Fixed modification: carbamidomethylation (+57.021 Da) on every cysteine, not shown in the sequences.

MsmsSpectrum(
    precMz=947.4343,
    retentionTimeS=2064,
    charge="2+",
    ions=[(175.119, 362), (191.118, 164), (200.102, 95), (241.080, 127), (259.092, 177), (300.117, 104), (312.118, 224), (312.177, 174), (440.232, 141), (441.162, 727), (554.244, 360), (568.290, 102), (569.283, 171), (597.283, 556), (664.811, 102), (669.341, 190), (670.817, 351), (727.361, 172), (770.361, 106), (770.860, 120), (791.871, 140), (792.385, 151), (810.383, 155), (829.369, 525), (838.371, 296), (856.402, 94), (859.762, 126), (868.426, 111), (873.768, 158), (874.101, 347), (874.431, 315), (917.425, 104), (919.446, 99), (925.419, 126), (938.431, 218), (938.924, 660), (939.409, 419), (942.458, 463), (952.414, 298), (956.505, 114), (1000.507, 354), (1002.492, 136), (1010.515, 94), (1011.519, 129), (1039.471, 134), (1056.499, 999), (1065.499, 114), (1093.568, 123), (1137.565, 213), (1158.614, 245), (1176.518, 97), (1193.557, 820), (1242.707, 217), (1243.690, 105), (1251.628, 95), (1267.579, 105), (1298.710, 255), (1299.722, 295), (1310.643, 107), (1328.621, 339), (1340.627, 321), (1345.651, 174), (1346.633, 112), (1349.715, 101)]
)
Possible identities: {"[-17.0265]-QAEELFHNLCTQQHR": "99%"}
PTMs: cyclisation to pyroglutamate on the N-terminus; Mass error: -2.5 ppm; Matched intensity: 57%; Backbone bonds with an ion: 13 of 14; Protein: E3 ubiquitin-protein ligase RNF213 (RNF213, Q63HN8); Protein positions: 1907-1921; Taxon: Homo sapiens
Peak assignments: [(1056.499, "y8"), (1193.557, "y9"), (441.162, "b4"), (938.924, "parent-NH3^2"), (597.283, "y9^2"), (829.369, "y6"), (942.458, "y7"), (175.119, "y1"), (554.244, "b5"), (670.817, "y10^2"), (1340.627, "y10"), (952.414, "b8"), (838.371, "b7"), (312.118, "b3"), (938.431, "parent-H2O^2"), (669.341, "y5"), (259.092, "internal EE"), (312.177, "y2"), (727.361, "y11^2"), (440.232, "y3"), (1039.471, "y8-NH3"), (241.080, "internal EE-H2O"), (1065.499, "b9"), (568.290, "y4"), (856.402, "y13^2")]

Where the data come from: Sample origin: Homo sapiens. Recorded for this sample: run type: fraction series; strain: MHCC97H; material: cells; health: hepatocellular carcinoma; method: Q Exactive, data-dependent LC-MS/MS; fraction: fraction 9. Which fragmentation method? HCD.